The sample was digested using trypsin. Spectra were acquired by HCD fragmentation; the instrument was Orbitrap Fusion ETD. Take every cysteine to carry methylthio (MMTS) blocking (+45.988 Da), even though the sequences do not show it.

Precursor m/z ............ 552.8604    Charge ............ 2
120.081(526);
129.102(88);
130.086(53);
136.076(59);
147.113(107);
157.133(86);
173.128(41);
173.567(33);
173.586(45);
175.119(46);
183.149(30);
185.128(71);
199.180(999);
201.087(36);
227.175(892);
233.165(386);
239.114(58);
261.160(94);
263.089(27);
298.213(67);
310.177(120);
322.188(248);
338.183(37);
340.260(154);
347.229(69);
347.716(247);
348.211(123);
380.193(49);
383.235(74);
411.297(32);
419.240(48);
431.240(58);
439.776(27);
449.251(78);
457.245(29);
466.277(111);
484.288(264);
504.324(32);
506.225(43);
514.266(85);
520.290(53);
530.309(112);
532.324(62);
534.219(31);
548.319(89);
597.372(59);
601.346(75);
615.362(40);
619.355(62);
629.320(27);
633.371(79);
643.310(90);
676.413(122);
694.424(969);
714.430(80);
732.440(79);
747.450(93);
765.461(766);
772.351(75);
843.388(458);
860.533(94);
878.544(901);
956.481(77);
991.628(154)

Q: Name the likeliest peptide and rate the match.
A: ILIAPIHTVK (confidence 99%)

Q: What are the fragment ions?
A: [(129.102, "y1-H2O"), (130.086, "y1-NH3"), (147.113, "y1"), (157.133, "internal-IA-CO"), (185.128, "internal-IA"), (199.180, "a2"), (227.175, "b2"), (239.114, "internal-HT"), (298.213, "internal-LIA"), (338.183, "internal-HTV"), (340.260, "b3"), (347.229, "y3"), (347.716, "y6^2"), (383.235, "y7^2"), (411.297, "b4"), (419.240, "internal-APIH"), (439.776, "y8^2"), (449.251, "internal-PIHT"), (466.277, "y4-H2O"), (484.288, "y4"), (548.319, "internal-PIHTV"), (597.372, "y5"), (676.413, "y6-H2O"), (694.424, "y6"), (747.450, "y7-H2O"), (765.461, "y7"), (860.533, "y8-H2O"), (878.544, "y8"), (991.628, "y9")]

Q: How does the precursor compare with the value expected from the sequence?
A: Compared with the calculated m/z (552.8606), the error amounts to -0.4 ppm.